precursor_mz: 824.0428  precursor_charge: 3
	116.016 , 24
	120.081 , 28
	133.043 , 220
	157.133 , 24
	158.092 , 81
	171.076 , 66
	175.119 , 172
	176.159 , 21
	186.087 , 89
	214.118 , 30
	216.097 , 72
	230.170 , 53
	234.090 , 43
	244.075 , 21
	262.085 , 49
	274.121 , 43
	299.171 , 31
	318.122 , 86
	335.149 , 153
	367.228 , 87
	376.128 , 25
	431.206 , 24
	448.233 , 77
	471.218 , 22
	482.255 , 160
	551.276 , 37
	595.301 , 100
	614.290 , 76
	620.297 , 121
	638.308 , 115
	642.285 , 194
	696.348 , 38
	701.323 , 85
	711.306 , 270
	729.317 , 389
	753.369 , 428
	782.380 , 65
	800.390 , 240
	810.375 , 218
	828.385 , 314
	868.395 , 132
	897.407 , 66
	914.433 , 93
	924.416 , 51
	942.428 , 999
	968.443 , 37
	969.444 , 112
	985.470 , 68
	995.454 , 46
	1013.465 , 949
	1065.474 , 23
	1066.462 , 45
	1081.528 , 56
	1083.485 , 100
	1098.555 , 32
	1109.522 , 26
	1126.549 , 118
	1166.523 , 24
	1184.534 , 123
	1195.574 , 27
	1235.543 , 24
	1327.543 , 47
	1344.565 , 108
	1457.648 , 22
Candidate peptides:
#1 (tmt)-HDC(cam)SVNALC(cam)TNTDGTFIC(cam)R (confident)
Calculated monoisotopic mass: 2469.1038 Da
Cleavages seen: 18 of 18
From protein: EGF-like domain-containing protein (NEMVEDRAFT_v1g80370, A7RGE4)
Order taken from the database: none
Fragment annotation:
	116.016 , 24 unknown
	120.081 , 28 imm F
	133.043 , 220 imm C(cam)
	157.133 , 24 unknown
	158.092 , 81 y1-NH3
	171.076 , 66 unknown
	175.119 , 172 y1
	176.159 , 21 unknown
	186.087 , 89 internal-NA
	214.118 , 30 internal-VN
	216.097 , 72 internal-TN
	230.170 , 53 whole tag
	234.090 , 43 internal-C(cam)T-CO
	244.075 , 21 internal-C(cam)T-H2O
	262.085 , 49 internal-C(cam)T
	274.121 , 43 internal-LC(cam)
	299.171 , 31 internal-NAL
	318.122 , 86 y2-NH3
	335.149 , 153 y2
	367.228 , 87 b1
	376.128 , 25 internal-C(cam)TN
	431.206 , 24 y3-NH3
	448.233 , 77 y3
	471.218 , 22 unknown
	482.255 , 160 b2
	551.276 , 37 unknown
	595.301 , 100 y4
	614.290 , 76 a3
	620.297 , 121 unknown
	638.308 , 115 unknown
	642.285 , 194 b3
	696.348 , 38 y5
	701.323 , 85 a4
	711.306 , 270 b4-H2O
	729.317 , 389 b4
	753.369 , 428 y6
	782.380 , 65 unknown
	800.390 , 240 a5
	810.375 , 218 b5-H2O
	828.385 , 314 b5
	868.395 , 132 y7
	897.407 , 66 unknown
	914.433 , 93 a6
	924.416 , 51 b6-H2O
	942.428 , 999 b6
	968.443 , 37 unknown
	969.444 , 112 y8
	985.470 , 68 a7
	995.454 , 46 b7-H2O
	1013.465 , 949 b7
	1065.474 , 23 y9-H2O
	1066.462 , 45 y9-NH3
	1081.528 , 56 unknown
	1083.485 , 100 y9
	1098.555 , 32 a8
	1109.522 , 26 b8-NH3
	1126.549 , 118 b8
	1166.523 , 24 y10-H2O
	1184.534 , 123 y10
	1195.574 , 27 unknown
	1235.543 , 24 unknown
	1327.543 , 47 y11-NH3
	1344.565 , 108 y11
	1457.648 , 22 y12

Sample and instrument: Species: Nematostella vectensis. Sample details: material: decellularized mesoglea (extracellular matrix). Digestion was done with trypsin. The mass spectrometer was Q Exactive.